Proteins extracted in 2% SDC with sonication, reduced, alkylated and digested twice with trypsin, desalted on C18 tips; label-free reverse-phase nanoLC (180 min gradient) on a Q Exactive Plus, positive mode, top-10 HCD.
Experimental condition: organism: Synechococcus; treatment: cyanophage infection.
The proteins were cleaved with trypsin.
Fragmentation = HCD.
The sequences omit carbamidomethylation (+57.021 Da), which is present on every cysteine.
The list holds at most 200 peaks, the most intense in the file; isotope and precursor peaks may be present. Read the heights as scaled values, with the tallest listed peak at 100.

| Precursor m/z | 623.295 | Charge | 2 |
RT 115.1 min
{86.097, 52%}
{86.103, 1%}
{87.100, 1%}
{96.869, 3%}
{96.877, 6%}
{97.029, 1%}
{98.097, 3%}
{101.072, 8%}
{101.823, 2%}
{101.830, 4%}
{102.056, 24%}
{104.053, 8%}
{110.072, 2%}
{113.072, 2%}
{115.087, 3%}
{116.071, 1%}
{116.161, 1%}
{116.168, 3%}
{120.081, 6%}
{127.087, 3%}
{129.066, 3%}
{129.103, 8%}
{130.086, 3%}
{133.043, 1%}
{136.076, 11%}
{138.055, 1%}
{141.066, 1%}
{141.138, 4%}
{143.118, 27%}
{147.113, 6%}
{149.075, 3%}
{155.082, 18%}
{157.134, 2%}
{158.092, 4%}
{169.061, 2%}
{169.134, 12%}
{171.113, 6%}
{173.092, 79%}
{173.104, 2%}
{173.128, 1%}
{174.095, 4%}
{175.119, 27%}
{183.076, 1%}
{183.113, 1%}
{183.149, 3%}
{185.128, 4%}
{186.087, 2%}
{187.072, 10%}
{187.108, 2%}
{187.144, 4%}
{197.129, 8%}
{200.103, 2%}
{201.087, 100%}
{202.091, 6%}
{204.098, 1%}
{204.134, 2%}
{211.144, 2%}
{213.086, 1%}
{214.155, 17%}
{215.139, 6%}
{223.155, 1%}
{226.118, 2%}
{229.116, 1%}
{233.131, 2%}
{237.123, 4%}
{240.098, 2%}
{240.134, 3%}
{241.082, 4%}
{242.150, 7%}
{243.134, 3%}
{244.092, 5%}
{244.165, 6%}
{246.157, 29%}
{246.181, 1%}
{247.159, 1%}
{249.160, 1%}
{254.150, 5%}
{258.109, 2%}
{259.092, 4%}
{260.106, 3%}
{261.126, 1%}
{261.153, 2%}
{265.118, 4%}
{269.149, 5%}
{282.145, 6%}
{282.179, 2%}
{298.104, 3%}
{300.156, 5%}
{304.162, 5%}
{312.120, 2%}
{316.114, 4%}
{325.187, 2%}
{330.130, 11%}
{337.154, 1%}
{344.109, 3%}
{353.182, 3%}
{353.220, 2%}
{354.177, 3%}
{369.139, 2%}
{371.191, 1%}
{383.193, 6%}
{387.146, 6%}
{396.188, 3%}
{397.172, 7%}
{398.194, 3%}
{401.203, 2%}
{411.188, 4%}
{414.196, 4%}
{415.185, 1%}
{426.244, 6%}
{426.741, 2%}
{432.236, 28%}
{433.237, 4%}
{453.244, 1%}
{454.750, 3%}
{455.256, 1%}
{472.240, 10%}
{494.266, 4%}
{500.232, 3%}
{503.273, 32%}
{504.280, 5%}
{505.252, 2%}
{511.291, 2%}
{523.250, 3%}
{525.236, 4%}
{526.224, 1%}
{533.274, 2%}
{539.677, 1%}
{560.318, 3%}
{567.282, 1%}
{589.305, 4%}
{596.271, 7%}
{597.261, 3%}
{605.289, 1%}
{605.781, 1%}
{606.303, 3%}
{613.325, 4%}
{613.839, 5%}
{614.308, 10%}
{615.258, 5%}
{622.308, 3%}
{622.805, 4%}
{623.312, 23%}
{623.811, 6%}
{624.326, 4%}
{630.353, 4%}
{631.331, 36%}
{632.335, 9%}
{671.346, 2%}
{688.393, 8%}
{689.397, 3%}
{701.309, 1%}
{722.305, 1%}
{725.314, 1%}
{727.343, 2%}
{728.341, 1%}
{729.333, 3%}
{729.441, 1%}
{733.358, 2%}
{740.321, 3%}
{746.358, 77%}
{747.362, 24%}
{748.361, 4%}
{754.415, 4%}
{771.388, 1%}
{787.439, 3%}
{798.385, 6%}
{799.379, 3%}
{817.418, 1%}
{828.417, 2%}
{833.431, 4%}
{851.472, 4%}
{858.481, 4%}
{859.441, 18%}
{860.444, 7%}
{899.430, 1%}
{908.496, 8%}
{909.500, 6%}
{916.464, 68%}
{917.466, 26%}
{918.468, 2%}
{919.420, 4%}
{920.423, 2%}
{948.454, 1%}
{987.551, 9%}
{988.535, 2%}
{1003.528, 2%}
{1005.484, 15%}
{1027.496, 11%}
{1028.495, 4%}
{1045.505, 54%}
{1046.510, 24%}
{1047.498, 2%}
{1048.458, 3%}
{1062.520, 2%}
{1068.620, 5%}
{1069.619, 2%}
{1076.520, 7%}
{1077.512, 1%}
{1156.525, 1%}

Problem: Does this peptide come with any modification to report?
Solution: Negative.

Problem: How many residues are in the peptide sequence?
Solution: Peptide length = 11 residues.

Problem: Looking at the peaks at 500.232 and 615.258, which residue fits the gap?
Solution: Difference 115.026, in line with aspartate (D) (residue mass 115.027).

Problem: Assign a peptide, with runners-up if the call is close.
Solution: AEEGLDQAWAR (high)

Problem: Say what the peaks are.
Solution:
ion	m/z
imm(L/I)	86.097
imm(L/I) isotope	87.100
imm(Q)	101.072
imm(E)	102.056
int GL-CO	143.118
y1-NH3	158.092
int EG-H2O	169.061
int GL	171.113
a2	173.092
a2 isotope	174.095
y1	175.119
b2-H2O	183.076
int EG	187.072
int QA	200.103
b2	201.087
b2 isotope	202.091
int LD	229.116
int EE-H2O	241.082
int DQ	244.092
y2	246.157
y2 isotope	247.159
int EE	259.092
int EGL-H2O	282.145
int EEG-H2O	298.104
int EGL	300.156
b3-H2O	312.120
int EEG	316.114
b3	330.130
b4-H2O	369.139
int GLDQ	414.196
int EGLD	415.185
y3	432.236
y3 isotope	433.237
a5	472.240
b5	500.232
y4	503.273
y4 isotope	504.280
y5-NH3	614.308
b6	615.258
y5	631.331
y5 isotope	632.335
b7-H2O	725.314
y6-NH3	729.333
y6	746.358
y6 isotope	747.362
y6 2nd isotope	748.361
y7	859.441
y7 isotope	860.444
y8-NH3	899.430
y8	916.464
y8 isotope	917.466
y8 2nd isotope	918.468
y9-H2O	1027.496
y9-H2O isotope	1028.495
y9	1045.505
y9 isotope	1046.510